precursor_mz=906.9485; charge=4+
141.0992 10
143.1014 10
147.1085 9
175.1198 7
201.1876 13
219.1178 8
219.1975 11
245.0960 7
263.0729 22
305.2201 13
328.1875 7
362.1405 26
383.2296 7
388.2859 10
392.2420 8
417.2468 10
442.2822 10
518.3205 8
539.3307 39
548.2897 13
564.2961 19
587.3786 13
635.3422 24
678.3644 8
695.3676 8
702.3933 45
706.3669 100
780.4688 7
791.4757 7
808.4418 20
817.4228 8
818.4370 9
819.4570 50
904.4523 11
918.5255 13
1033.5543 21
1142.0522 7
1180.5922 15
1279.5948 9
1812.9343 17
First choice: [iTRAQ8plex]-SGDAAIVDM[Oxidation]VPGK[iTRAQ8plex]PM[Oxidation]C[Methylthio]VESFSDYPPLGR (98%)
Mods: an iTRAQ 8-plex tag on the N-terminus, oxidation on M9, an iTRAQ 8-plex tag on K13, oxidation on M15 and methylthio (MMTS) blocking on C16
Elemental formula: C143[13C]14H250N38[15N]2O49S4
Theoretical neutral mass: 3623.7594 Da
Precursor error: +1.5 ppm
Explained intensity: 66%
Bonds covered: 14 of 27
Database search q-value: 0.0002
What each peak is: 175.12 (y(1)), 245.10 (internal PM[Oxidation]), 263.07 (internal DM[Oxidation]), 328.19 (internal IVD), 362.14 (internal VDM[Oxidation]), 392.24 (b(1)), 442.28 (y(4)), 539.33 (y(5)), 564.30 (b(3)), 635.34 (b(4)), 702.39 (y(6)), 706.37 (b(5)), 817.42 (y(7)), 819.46 (b(6)), 904.45 (y(8)), 918.53 (b(7)), 1033.55 (b(8)), 1180.59 (b(9))

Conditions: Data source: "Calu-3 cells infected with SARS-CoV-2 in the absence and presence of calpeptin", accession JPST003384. The specimen is from Homo sapiens. Recorded for this sample: strain: Calu-3; material: cells. Digested with trypsin. Instrument: TripleTOF 5600.